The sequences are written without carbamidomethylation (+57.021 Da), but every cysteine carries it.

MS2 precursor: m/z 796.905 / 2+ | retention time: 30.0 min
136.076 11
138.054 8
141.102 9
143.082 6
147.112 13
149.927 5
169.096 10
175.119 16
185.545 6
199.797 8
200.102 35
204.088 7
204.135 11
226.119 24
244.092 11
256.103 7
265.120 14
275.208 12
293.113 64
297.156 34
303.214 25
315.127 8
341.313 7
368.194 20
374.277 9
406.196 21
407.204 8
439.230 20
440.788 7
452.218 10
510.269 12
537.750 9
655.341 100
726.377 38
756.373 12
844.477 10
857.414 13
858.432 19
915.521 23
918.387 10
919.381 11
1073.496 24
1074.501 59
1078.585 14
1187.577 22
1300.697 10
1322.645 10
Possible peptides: {"AAGADEYAQQDVVKK": "99%"}
Modified residues: none
Molecular formula: C68H109N19O25
Theoretical neutral mass: 1591.7842 Da
Source protein: 2',3'-cyclic-nucleotide 3'-phosphodiesterase (LOC113939250, A0A6J2FLJ9)
Protein positions: 261-275
Organism: Zalophus californianus
Neutral mass: 1591.795 Da
Assigned peaks:
147.112 y1
275.208 y2
374.277 y3
844.477 y7
915.521 y8
1078.585 y9
1322.645 y11
143.082 b2
200.102 b3
136.076 Y immonium

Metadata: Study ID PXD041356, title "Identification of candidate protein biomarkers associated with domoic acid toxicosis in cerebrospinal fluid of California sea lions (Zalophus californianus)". Biological source: Zalophus californianus. Cleaved with trypsin. Which instrument? Orbitrap Fusion Lumos.